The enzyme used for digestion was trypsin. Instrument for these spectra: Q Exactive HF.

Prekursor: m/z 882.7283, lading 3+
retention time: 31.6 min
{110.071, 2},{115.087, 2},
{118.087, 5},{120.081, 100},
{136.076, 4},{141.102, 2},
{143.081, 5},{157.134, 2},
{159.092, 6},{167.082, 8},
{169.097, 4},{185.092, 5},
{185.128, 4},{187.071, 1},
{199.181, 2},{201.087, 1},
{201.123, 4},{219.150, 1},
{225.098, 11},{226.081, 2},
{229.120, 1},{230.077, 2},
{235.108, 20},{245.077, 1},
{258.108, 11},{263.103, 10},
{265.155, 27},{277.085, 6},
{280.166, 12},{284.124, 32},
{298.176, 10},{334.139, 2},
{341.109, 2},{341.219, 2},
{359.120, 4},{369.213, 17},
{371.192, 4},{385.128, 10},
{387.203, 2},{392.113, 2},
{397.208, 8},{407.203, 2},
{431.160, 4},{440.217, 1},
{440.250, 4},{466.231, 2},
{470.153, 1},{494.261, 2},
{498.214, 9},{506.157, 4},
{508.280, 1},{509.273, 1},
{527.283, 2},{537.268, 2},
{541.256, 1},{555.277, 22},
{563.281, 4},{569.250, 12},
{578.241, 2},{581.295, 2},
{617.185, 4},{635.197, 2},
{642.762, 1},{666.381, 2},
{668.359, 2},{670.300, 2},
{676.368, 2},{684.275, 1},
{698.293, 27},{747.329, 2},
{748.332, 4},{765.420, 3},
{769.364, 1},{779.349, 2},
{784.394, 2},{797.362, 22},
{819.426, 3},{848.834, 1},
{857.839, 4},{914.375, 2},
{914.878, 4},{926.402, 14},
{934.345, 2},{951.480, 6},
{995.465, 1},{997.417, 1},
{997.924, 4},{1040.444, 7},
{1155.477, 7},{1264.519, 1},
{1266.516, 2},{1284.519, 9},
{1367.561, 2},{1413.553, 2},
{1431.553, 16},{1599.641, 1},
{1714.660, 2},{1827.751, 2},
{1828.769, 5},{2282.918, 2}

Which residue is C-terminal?
The residue is valine (V).

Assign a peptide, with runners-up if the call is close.
SHC[Carbamidomethyl]IAEVENDEM[Oxidation]PADLPSLAADFV, probability 99%

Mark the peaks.
| m/z | ion |
|---|---|
| 120.081 | immonium F |
| 284.124 | int(PAD) |
| 698.293 | b6 |
| 265.155 | y2 |
| 797.362 | b7 |
| 555.277 | int(PSLAAD) |
| 235.108 | int(DF-CO) |
| 369.213 | int(PSLA) |
| 1431.553 | b12 |
| 926.402 | b8 |
| 280.166 | int(LPS-H2O) |
| 569.250 | b5 |
| 258.108 | int(AAD) |
| 225.098 | b2 |
| 298.176 | int(LPS) |
| 385.128 | b3 |
| 263.103 | int(DF) |
| 498.214 | b4 |
| 1284.519 | b11 |
| 167.082 | int(PS-H2O) |
| 397.208 | int(PADL) |
| 1155.477 | b10 |
| 1040.444 | b9 |
| 277.085 | int(EM[Oxidation]) |
| 185.092 | int(PS) |
| 143.081 | int(AA) |
| 118.087 | y1 |
| 1828.769 | b16 isotope |
| 169.097 | int(PA) |
| 371.192 | int(LAAD) |
| 506.157 | int(NDEM[Oxidation]) |
| 431.160 | int(M[Oxidation]PAD) |
| 185.128 | int(IA) |
| 201.123 | int(SL) |
| 359.120 | int(END) |
| 440.250 | int(PSLAA) |
| 914.878 | b16++ isotope |
| 857.839 | b15++ |
| 819.426 | y8 |
| 581.295 | int(PADLPS) |
| 578.241 | b10++ |
| 1827.751 | b16 |
| 1714.660 | b15 |
| 392.113 | int(DEM[Oxidation]) |
| 670.300 | a6 |
| 1367.561 | b12-CH4SO |
| 230.077 | int(ND) |
| 1266.516 | b11-H2O |
| 341.109 | int(END-H2O) |
| 494.261 | int(PADLP) |
| 914.375 | b16++ |
| 779.349 | b7-H2O |
| 115.087 | int(AA-CO) |
| 1413.553 | b12-H2O |
| 334.139 | int(ADF) |
| 141.102 | int(PA-CO) |
| 110.071 | immonium H |
| 157.134 | int(IA-CO) |
| 769.364 | a7 |
| 229.120 | int(EV) |
| 997.417 | b18-H2O++ |
| 187.071 | int(AD) |
| 642.762 | b11++ |
| 1599.641 | b14 |
| 201.087 | int(AE) |
| 848.834 | b15-H2O++ |
| 245.077 | int(DE) |
| 541.256 | a5 |